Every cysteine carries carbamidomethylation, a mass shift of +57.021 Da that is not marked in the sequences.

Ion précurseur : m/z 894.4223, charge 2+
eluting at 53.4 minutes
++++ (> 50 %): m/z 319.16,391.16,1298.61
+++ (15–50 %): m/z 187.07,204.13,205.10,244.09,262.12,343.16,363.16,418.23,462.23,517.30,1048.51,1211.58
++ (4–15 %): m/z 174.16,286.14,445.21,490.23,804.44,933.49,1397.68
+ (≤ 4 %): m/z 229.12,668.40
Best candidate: FGGEVSYDESSIVVN(deam)GK - 0.99
Modifications: deamidation on N15
Backbone bonds with an ion: 12 of 16
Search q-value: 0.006
Stretches of unproven order: F1-G2, S10-I12, G16-K17
Peak assignments:
m/z 204.13: y2
m/z 319.16: y3
m/z 418.23: y4
m/z 517.30: y5
m/z 804.44: y8
m/z 933.49: y9
m/z 1048.51: y10
m/z 1211.58: y11
m/z 1298.61: y12
m/z 1397.68: y13
m/z 205.10: b2
m/z 262.12: b3
m/z 391.16: b4
m/z 490.23: b5
m/z 363.16: a4
m/z 462.23: a5
m/z 187.07: int(GE)
m/z 229.12: int(EV)
m/z 244.09: int(GGE)
m/z 286.14: int(GEV)
m/z 343.16: int(GGEV)

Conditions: Ancient human dental calculus from Bronze and Iron Age burials was analysed by shotgun proteomics to detect dietary (dairy) proteins and their animal sources over time. Samples span the Early Bronze Age to the Late Iron Age, and some individuals were extracted twice with different protocols. Sample conditions: organism: Homo sapiens; material: dental calculus (ancient). Proteins were cut into peptides with trypsin. Instrument: Q Exactive HF.